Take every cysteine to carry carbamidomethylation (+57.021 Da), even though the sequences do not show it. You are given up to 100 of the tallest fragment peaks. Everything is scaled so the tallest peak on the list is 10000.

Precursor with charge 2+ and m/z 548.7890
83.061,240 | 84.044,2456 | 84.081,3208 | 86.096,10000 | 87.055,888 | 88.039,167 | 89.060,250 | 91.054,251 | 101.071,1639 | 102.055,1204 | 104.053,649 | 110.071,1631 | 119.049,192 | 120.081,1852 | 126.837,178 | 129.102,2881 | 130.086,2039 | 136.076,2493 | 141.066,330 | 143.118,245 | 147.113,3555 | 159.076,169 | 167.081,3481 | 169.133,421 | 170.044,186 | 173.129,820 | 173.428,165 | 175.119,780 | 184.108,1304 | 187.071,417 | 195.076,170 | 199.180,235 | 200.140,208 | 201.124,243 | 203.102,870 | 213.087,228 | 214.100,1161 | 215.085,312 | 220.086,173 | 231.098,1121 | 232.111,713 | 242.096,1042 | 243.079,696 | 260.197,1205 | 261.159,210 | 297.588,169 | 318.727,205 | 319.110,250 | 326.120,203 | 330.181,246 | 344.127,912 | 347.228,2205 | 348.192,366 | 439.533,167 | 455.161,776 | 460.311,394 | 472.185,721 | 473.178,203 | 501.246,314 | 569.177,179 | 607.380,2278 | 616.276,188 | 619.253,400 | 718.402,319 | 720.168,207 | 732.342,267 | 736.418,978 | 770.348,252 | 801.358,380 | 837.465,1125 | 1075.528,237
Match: QMTEFLSLK, probability 99%
Modified residues: none
Monoisotopic mass: 1095.5634 Da
Bonds covered: 7 of 8
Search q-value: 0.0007
Neutral mass: 1095.563 Da
Assignments: 147.11 (y1) | 260.20 (y2) | 347.23 (y3) | 460.31 (y4) | 607.38 (y5) | 736.42 (y6) | 837.47 (y7) | 129.10 (y1-H2O) | 130.09 (y1-NH3) | 718.40 (y6-H2O) | 242.10 (b2-H2O) | 243.08 (b2-NH3) | 344.13 (b3-NH3) | 472.19 (b4-H2O) | 619.25 (b5-H2O) | 732.34 (b6-H2O) | 101.07 (a1) | 232.11 (a2) | 173.13 (int(LS-CO)) | 201.12 (int(LS)) | 203.10 (int(TE-CO)) | 213.09 (int(TE-H2O)) | 231.10 (int(TE)) | 261.16 (int(FL)) | 330.18 (int(FLS-H2O)) | 348.19 (int(FLS)) | 84.04 (imm E-H2O) | 84.08 (imm K-NH3) | 86.10 (imm L/I) | 102.06 (imm E) | 104.05 (imm M) | 120.08 (imm F)

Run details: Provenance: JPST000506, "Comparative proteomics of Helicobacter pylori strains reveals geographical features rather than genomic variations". Sample conditions: organism: Helicobacter pylori. The peptides come from proteins digested with trypsin.